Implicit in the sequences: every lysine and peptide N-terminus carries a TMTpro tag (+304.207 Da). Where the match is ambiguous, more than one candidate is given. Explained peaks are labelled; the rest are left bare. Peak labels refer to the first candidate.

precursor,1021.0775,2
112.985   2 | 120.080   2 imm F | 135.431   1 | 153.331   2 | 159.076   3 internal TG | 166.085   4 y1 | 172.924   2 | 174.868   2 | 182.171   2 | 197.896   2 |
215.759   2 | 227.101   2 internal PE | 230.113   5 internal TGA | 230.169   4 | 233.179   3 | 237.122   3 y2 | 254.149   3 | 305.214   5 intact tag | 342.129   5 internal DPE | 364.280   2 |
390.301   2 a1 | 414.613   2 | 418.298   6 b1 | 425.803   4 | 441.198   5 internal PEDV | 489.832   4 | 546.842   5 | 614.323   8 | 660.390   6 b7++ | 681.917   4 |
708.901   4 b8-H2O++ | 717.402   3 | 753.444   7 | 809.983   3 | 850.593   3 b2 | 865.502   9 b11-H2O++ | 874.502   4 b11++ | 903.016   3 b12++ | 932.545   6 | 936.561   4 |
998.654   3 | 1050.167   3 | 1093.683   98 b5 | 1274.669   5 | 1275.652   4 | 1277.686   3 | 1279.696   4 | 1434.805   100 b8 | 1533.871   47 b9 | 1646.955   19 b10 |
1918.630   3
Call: LKGADPEDVITGAF (prob. 99%)
Modified residues: only the fixed ones | Calculated mass: 2040.1389 Da | Precursor error: +0.8 ppm | Bonds covered: 10 of 13 | Measured neutral mass: 2040.140 Da

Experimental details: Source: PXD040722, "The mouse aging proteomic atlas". The sample was taken from Mus musculus. Protein cleavage by trypsin. Instrument of acquisition: Orbitrap Fusion Lumos.